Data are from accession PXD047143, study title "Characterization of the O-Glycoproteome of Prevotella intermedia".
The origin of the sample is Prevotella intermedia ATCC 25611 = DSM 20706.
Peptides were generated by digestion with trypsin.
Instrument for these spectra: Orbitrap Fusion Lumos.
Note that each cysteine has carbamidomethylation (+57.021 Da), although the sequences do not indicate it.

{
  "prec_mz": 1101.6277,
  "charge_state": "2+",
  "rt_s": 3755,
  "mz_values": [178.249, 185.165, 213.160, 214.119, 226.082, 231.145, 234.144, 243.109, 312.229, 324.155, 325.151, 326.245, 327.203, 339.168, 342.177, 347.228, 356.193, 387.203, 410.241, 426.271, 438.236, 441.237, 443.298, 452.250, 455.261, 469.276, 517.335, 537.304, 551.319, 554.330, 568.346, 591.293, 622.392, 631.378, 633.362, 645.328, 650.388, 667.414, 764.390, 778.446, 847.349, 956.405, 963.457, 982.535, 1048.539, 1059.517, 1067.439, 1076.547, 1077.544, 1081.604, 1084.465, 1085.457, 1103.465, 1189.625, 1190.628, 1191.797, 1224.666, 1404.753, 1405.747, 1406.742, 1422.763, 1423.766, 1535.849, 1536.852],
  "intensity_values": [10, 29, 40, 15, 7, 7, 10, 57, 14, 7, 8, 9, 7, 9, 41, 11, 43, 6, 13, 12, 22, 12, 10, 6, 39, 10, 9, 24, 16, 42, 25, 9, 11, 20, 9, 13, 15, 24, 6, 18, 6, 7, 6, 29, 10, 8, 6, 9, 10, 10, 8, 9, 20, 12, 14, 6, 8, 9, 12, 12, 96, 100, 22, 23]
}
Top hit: VIVNQIIPTE[Methyl]VGFFNGIISK 90%
Mods: methylation on E10 | Calculated mass: 2201.2460 Da | Precursor mass error: -2.3 ppm | Intensity explained: 66% | Backbone bonds with an ion: 14 of 19 | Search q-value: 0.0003 | Source protein: DNA-directed RNA polymerase subunit beta' (rpoC, A0A2G9IHY2) | Residues: 595-614 | Protein's organism: Prevotella intermedia | Measured neutral mass: 2201.241 Da | Residues the ladder does not order: V1-I2, P8-T9, G12-F13, G16-I17, S19-K20
Labelled peaks:
y2: 234.144
y3: 347.228
y5: 517.335
y6: 631.378
y7: 778.446
y9: 982.535
y10: 1081.604
y11: 1224.666
y13: 1422.763
y14: 1535.849
b2: 213.160
b3: 312.229
b4: 426.271
b5: 554.330
b6: 667.414
y13-H2O: 1404.753
y13-NH3: 1405.747
b5-NH3: 537.304
b6-NH3: 650.388
a2: 185.165
int IVN: 327.203
int VNQ: 342.177
int NQI: 356.193
int PTE[Methyl]V: 441.237
int IVNQ: 455.261
int NQII: 469.276
int PTE[Methyl]VGF: 645.328
y13-NH3 M+1: 1406.742
y13 M+1: 1423.766
y14 M+1: 1536.852